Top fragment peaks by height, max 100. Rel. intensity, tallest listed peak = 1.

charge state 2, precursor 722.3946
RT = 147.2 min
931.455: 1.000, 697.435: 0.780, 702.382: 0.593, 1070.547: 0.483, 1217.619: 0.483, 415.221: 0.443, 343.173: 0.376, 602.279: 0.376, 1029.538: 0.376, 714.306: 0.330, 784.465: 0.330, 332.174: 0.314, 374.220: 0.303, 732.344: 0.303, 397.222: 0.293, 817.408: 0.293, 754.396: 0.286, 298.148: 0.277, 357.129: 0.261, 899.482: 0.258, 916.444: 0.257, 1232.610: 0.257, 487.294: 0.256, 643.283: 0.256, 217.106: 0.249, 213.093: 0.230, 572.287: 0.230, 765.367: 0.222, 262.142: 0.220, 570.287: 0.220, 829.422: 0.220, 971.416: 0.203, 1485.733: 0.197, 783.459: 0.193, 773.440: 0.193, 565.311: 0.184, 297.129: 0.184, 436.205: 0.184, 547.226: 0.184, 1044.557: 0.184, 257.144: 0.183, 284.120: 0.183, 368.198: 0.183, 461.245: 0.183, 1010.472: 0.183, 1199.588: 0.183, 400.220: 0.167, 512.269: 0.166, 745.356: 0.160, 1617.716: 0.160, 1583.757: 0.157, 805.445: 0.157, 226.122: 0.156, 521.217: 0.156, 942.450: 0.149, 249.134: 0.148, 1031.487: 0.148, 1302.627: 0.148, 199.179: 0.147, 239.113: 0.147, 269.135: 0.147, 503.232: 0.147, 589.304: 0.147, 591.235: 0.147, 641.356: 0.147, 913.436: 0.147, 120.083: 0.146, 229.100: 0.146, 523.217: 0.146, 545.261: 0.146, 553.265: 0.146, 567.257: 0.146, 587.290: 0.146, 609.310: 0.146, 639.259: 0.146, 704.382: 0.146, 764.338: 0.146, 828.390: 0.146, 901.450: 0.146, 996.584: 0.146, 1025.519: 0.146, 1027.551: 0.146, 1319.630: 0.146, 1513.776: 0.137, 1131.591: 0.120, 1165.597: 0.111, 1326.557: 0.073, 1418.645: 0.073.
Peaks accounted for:
374.220,y4
487.294,y5 +L
697.435,y7 +PL
784.465,y8 +S
899.482,y9 +D
1070.547,y11 +GN
1217.619,y12 +F
609.310,y12++
1199.588,y12-H2O
199.179,a2
120.083,immonium F
Candidates: {"LLFGNDSPLLAAGR": "45%", "LLFGNDSPLIAAGR": "45%"}
Mass alone cannot separate the I and L versions.
Neutral mass: 1442.775 Da

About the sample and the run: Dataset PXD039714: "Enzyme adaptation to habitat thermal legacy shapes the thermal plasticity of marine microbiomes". Sample conditions: organism: marine sediment microbial community; material: marine sediment proteome. Proteolysis: trypsin. Recorded on TripleTOF 5600.